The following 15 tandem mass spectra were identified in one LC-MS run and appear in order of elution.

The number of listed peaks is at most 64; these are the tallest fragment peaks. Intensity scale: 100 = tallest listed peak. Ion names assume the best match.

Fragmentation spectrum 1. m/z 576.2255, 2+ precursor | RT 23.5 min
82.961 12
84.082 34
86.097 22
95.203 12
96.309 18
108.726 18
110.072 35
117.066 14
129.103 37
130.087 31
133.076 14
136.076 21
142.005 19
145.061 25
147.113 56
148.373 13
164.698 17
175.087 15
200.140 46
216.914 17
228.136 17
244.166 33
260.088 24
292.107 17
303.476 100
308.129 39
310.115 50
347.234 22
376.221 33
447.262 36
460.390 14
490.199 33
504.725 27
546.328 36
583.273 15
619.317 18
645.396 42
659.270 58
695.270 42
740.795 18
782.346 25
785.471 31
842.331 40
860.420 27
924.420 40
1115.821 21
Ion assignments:
imm(K-NH3) 84.082
imm(H) 110.072
y1-H2O 129.103
y1-NH3 130.087
a2 145.061
y1 147.113
b3-H2O 292.107
y2 308.129
b3 310.115
y8 2+ 490.199
y6 695.270
y7 842.331
Putative peptide: GDHFSDNAC[+58.0055]K, highly likely
Source protein: GH27120p (Pef, Q7K2L7)

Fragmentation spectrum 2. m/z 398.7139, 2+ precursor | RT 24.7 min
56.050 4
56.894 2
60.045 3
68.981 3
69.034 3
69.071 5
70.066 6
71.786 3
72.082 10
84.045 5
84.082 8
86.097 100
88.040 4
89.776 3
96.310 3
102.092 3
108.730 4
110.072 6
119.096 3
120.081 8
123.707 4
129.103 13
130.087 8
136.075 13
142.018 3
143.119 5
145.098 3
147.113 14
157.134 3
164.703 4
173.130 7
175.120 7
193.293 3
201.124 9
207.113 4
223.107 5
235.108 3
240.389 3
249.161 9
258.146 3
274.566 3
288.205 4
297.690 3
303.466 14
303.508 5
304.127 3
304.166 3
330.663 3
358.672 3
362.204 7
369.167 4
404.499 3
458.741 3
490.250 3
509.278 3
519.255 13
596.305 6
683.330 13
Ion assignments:
a1 60.045
imm(Q-NH3) 84.045
imm(K-NH3) 84.082
imm(L/I) 86.097
imm(F) 120.081
y1-H2O 129.103
y1-NH3 130.087
y1 147.113
a2 173.130
b2 201.124
int(SF-CO) 207.113
int(SF) 235.108
y2-NH3 258.146
y3 362.204
y4 509.278
y5 596.305
Putative peptide: SLSFSQK, highly likely
Source protein: Tyrosine-protein kinase Fer (FER, P18106)
Order not fixed by the main ion series: S1-L2, S5-Q6

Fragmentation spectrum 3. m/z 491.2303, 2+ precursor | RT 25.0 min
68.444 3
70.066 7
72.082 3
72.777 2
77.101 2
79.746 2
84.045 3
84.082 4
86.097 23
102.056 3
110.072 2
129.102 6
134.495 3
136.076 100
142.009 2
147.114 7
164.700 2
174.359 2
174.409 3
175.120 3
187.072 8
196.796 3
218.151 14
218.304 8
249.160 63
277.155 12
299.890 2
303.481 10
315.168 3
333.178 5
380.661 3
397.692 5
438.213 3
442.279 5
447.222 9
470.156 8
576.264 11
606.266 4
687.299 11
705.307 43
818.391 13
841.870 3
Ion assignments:
imm(E-H2O) 84.045
imm(K-NH3) 84.082
imm(L/I) 86.097
imm(E) 102.056
y1-H2O 129.102
imm(Y) 136.076
y1 147.114
int(DA) 187.072
y2 218.151
a2 249.160
b2 277.155
y3-H2O 315.168
y3 333.178
y4 447.222
y5 576.264
y6-H2O 687.299
y6 705.307
y7 818.391
Putative peptide: YLEENDAK, almost certain
Order not fixed by the main ion series: none

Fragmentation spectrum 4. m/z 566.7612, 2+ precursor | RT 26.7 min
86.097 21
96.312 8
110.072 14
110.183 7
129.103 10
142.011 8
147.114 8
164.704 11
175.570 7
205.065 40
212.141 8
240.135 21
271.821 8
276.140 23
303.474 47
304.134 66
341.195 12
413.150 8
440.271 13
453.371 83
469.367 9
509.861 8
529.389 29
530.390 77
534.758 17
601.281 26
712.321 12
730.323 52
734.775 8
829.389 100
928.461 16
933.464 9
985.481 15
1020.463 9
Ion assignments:
imm(H) 110.072
y1-H2O 129.103
y1 147.114
b2 205.065
b3-CH4SO 240.135
a3 276.140
b3 304.134
y3 341.195
y5 601.281
y6 730.323
y7 829.389
y8 928.461
y9 985.481
Putative peptide: M[+15.9949]GVVEC[+58.0055]VGHK, highly likely

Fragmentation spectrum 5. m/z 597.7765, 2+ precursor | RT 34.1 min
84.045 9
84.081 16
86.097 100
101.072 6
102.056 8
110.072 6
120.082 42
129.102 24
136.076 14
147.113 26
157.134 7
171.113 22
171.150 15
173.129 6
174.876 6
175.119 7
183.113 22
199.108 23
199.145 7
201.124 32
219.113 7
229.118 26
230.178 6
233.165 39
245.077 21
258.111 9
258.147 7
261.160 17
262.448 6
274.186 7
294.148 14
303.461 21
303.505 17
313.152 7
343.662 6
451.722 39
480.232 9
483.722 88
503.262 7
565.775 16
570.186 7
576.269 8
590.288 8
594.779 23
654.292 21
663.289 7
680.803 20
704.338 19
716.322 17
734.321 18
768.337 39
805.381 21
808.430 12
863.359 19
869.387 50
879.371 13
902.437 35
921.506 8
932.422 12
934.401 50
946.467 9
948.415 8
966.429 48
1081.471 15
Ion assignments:
imm(K-NH3) 84.081
imm(L/I) 86.097
y1-H2O 129.102
y1 147.113
a2 201.124
b2 229.118
y2 294.148
int(PTN) 313.152
y8-CH4SO 2+ 451.722
y3 480.232
y8 2+ 483.722
y4-CH4SO 503.262
precursor-CH4SO 2+ 565.775
y5 654.292
y6-CH4SO 704.338
y6 768.337
y7-CH4SO 805.381
y7 869.387
y8-CH4SO 902.437
y8-H2O 948.415
y8 966.429
y9 1081.471
Putative peptide: LDPTNSSWM[Oxidation]K, almost certain
Source protein: GH09802p (MESK2, Q9GU50)
Order not fixed by the main ion series: none

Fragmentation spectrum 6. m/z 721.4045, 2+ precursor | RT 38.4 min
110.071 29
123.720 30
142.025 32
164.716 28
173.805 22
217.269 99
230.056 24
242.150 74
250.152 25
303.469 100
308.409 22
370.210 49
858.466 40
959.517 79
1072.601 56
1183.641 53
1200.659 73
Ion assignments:
b2 242.150
b3 370.210
y7 858.466
y8 959.517
y9 1072.601
y10-NH3 1183.641
y10 1200.659
Putative peptide: LQQLTVQNQELK, highly likely
Source protein: Golgi microtubule-associated protein, isoform D (Gmap, A0A4D6K5M0)
Order not fixed by the main ion series: L1-Q2, V6-K12

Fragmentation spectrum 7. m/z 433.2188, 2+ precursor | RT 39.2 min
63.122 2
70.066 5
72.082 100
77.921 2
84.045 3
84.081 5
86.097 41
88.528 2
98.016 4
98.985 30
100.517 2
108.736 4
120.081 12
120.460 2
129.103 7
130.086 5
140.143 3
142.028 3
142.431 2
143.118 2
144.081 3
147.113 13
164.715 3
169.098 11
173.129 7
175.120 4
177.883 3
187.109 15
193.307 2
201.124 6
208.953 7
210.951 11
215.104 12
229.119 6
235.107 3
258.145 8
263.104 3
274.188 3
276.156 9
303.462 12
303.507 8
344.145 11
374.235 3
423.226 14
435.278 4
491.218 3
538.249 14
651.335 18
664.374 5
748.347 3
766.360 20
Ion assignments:
imm(V) 72.082
imm(E-H2O) 84.045
imm(K-NH3) 84.081
imm(L/I) 86.097
imm(F) 120.081
y1-H2O 129.103
y1-NH3 130.086
y1 147.113
a2 187.109
int(DI-CO) 201.124
b2 215.104
int(DI) 229.119
int(DF-CO) 235.107
y2-H2O 258.145
int(DF) 263.104
y2 276.156
int(DID) 344.145
y3 423.226
int(DIDF) 491.218
y4 538.249
y5 651.335
y6-H2O 748.347
y6 766.360
Putative peptide: VDIDFEK, almost certain
Order not fixed by the main ion series: none

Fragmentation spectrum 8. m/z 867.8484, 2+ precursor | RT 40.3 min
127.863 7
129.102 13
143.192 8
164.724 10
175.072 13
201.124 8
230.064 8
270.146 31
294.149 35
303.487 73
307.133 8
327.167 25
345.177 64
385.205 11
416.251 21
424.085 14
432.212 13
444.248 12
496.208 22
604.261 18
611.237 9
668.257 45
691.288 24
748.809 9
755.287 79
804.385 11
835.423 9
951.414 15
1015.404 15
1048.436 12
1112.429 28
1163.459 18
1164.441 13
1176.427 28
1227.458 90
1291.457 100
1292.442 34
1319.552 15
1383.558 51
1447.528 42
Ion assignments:
y1-H2O 129.102
b2 175.072
int(SL) 201.124
b3-H2O 270.146
y2 294.149
b4-H2O 327.167
b4 345.177
a5 416.251
int(DC[+58.0055]M[+15.9949]) 424.085
y4-CH4SO 432.212
b5 444.248
y4 496.208
y6-CH4SO 604.261
y5 611.237
y6 668.257
y7-CH4SO 691.288
y7 755.287
y9-CH4SO 951.414
y9 1015.404
y10-CH4SO 1112.429
y10 1176.427
y11-CH4SO 1227.458
y11 1291.457
y13 1447.528
Putative peptide: SSLGVDC[+58.0055]M[+15.9949]LSGDSDM[+15.9949]K, highly likely

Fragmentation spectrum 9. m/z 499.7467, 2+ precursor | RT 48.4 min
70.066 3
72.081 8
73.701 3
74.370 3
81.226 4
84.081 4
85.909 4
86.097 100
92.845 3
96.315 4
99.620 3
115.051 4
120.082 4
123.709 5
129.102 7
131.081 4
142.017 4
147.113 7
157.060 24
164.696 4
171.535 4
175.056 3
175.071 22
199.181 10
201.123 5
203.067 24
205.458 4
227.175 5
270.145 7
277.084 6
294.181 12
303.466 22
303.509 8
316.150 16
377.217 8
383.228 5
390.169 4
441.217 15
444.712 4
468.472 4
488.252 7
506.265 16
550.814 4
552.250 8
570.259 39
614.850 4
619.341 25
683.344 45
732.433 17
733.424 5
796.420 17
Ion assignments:
imm(K-NH3) 84.081
imm(L/I) 86.097
imm(F) 120.082
y1-H2O 129.102
y1 147.113
a2 175.071
int(LL-CO) 199.181
b2 203.067
int(LL) 227.175
int(EM[Oxidation]) 277.084
y2 294.181
b3 316.150
y3-CH4SO 377.217
int(LEM[Oxidation]) 390.169
y3 441.217
y4-CH4SO 506.265
y4-H2O 552.250
y4 570.259
y5-CH4SO 619.341
y5 683.344
y6-CH4SO 732.433
y6 796.420
Putative peptide: SDLLEM[Oxidation]FK, almost certain
Source protein: threonine--tRNA ligase (ThrRS, Q8MRL7)
Order not fixed by the main ion series: S1-D2

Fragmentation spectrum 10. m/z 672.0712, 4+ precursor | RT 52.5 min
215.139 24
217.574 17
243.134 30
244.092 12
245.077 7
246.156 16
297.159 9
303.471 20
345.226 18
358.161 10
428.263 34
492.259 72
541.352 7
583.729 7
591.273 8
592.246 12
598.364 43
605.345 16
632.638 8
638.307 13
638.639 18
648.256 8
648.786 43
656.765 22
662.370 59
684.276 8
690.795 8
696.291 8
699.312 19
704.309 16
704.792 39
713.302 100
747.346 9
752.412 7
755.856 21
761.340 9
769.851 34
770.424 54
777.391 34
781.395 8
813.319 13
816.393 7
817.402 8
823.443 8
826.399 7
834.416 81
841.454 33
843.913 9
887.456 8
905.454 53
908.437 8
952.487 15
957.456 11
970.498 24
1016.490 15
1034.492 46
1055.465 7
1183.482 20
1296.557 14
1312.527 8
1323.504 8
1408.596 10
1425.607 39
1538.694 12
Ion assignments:
a2 215.139
b2 243.134
int(EN) 244.092
int(DE) 245.077
y2 246.156
y3 345.226
int(LDE) 358.161
y4-CH4SO 428.263
y4 492.259
b10 2+ 591.273
y6-CH4SO 598.364
y5 605.345
b11 2+ 648.786
y6 662.370
b12-H2O 2+ 704.309
b12-NH3 2+ 704.792
b12 2+ 713.302
b13-NH3 2+ 761.340
b13 2+ 769.851
y7 777.391
b14 2+ 826.399
y8 834.416
y9-CH4SO 841.454
y9 905.454
y10-CH4SO 970.498
y10-H2O 1016.490
y10 1034.492
b11 1296.557
b12 1425.607
b13 1538.694
Putative peptide: IENQQGM[Oxidation]HNLDEIIEAGDGIM[Oxidation]VAR, almost certain
Source protein: Pyruvate kinase (Pyk, O62619)
Order not fixed by the main ion series: I1-E2, N3-L10, A23-R24

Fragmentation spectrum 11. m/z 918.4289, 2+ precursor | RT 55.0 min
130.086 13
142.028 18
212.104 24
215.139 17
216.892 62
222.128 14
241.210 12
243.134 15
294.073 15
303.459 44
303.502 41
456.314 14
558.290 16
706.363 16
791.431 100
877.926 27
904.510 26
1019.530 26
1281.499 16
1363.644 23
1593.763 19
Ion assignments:
y1-NH3 130.086
a2 215.139
b2 243.134
int(PAEFL) 558.290
y7 791.431
y8 904.510
y9 1019.530
y12 1363.644
Putative peptide: LETENDDDLPAEFLSK, highly likely
Source protein: protein O-GlcNAcase (Oga, Q9VDC9)
Order not fixed by the main ion series: L1-E2, T3-E4, N5-D7, P10-K16

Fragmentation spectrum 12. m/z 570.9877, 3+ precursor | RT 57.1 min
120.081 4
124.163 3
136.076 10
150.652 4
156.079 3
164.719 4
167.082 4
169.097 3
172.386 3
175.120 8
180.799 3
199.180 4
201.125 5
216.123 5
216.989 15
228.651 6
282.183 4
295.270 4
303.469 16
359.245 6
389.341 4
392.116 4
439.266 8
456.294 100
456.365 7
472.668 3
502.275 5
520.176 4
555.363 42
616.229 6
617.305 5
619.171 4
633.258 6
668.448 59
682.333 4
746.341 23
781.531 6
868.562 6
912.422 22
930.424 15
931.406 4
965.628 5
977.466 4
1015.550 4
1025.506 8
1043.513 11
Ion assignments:
int(PA) 169.097
y1 175.120
a2 199.180
int(SI) 201.125
y4 2+ 228.651
int(PAL) 282.183
y3 359.245
int(M[Oxidation]DE) 392.116
y4-NH3 439.266
y4 456.294
b4 502.275
int(QM[Oxidation]DE) 520.176
y5 555.363
b5 617.305
y6 668.448
b6 746.341
y7 781.531
y8 868.562
b8-H2O 912.422
b8 930.424
y9 965.628
b9-H2O 1025.506
b9 1043.513
Putative peptide: LLQM[Oxidation]DEPSIIVPALR, almost certain
Source protein: Importin subunit alpha (Pen, P52295)
Order not fixed by the main ion series: L1-M4, A13-L14

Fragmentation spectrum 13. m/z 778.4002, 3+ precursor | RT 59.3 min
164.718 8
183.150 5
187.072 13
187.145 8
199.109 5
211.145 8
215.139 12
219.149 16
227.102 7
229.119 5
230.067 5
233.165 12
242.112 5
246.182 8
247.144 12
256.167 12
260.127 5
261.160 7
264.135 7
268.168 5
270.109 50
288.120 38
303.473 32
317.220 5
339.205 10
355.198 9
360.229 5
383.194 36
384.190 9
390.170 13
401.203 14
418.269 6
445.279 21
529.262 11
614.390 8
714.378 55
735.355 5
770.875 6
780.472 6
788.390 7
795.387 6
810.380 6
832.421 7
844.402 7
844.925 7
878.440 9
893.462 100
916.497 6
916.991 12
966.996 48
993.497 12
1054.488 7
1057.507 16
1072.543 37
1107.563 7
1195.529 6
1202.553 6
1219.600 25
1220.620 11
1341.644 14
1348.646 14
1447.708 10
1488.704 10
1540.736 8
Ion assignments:
int(PL-CO) 183.150
b2 187.072
int(TL-CO) 187.145
int(PL) 211.145
int(TL) 215.139
int(LF-CO) 233.165
y2 246.182
a3 260.127
int(LF) 261.160
b3-H2O 270.109
b3 288.120
y3 317.220
int(PLQ) 339.205
b4-H2O 383.194
b4 401.203
y5 445.279
y8 714.378
y15 2+ 788.390
y16 2+ 844.925
b16-H2O 2+ 878.440
y17 2+ 893.462
y18 2+ 966.996
y13 1348.646
y14 1447.708
Putative peptide: DATLFPLQVSFERDPGDGAAVK, almost certain
Order not fixed by the main ion series: D1-A2, S10-D14, P15-D17, G18-A19, V21-K22

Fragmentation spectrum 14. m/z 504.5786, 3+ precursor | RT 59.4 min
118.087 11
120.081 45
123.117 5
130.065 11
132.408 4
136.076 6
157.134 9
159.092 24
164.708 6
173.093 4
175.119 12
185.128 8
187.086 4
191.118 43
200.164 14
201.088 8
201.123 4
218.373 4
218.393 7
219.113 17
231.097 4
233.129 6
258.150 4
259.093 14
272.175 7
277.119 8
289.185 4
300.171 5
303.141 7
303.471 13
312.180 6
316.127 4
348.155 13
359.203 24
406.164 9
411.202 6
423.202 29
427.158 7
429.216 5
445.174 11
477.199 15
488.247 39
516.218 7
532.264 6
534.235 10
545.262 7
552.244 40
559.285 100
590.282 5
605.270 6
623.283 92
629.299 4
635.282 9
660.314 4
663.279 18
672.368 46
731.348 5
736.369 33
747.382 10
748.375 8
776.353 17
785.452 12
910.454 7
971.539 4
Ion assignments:
imm(F) 120.081
int(LA-CO) 157.134
imm(W) 159.092
int(AE-CO) 173.093
y1 175.119
int(LA) 185.128
a2 191.118
int(AE) 201.088
b2 219.113
int(ET) 231.097
int(EE) 259.093
int(WL-CO) 272.175
int(FE) 277.119
int(WL) 300.171
y5-H2O 2+ 303.141
int(EW) 316.127
b3 348.155
y3-CH4SO 359.203
int(FEE) 406.164
int(EWL-H2O) 411.202
y3 423.202
int(EWL) 429.216
int(EEW) 445.174
b4 477.199
y4-CH4SO 488.247
y4-H2O 534.235
y4 552.244
y5-CH4SO 559.285
y5-H2O 605.270
y5 623.283
a5 635.282
b5 663.279
y6-CH4SO 672.368
y6 736.369
y7-CH4SO 785.452
Putative peptide: AFEEWLLAETM[Oxidation]R, almost certain
Source protein: Alpha-actinin, sarcomeric (Actn, P18091)
Order not fixed by the main ion series: A1-F2, T10-M11

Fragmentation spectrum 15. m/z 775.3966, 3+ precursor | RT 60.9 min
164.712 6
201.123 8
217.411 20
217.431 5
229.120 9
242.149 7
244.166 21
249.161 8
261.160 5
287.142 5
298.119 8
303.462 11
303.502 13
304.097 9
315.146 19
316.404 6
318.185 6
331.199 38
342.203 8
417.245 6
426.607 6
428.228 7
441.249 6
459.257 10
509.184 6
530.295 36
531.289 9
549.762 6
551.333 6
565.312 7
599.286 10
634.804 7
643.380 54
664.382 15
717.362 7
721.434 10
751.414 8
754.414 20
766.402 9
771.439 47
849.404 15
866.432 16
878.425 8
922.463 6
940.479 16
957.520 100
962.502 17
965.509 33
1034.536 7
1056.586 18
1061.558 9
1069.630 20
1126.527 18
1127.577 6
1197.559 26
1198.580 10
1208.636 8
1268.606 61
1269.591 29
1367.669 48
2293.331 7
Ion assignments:
int(TV) 201.123
int(QL) 242.149
y2 244.166
int(C[+58.0055]AA) 304.097
int(WQ) 315.146
y3 331.199
int(WQL) 428.228
y4-H2O 441.249
y4 459.257
y5 530.295
b5 565.312
b11 2+ 599.286
b12 2+ 634.804
y6 643.380
b6 664.382
b7 751.414
y7-NH3 754.414
y7 771.439
b8 866.432
y8 957.520
b9 965.509
y9 1056.586
b10 1126.527
b11 1197.559
b12 1268.606
b13 1367.669
Putative peptide: LNTVHVSDVC[+58.0055]AAVWQLAQSPK, highly likely

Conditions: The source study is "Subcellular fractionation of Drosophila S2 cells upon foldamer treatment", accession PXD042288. The sample originates from Drosophila melanogaster. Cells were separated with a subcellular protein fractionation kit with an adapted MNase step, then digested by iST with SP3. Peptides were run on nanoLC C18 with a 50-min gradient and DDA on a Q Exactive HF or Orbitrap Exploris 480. Digest: trypsin. Tandem mass spectra were obtained on Q Exactive HF by means of HCD fragmentation.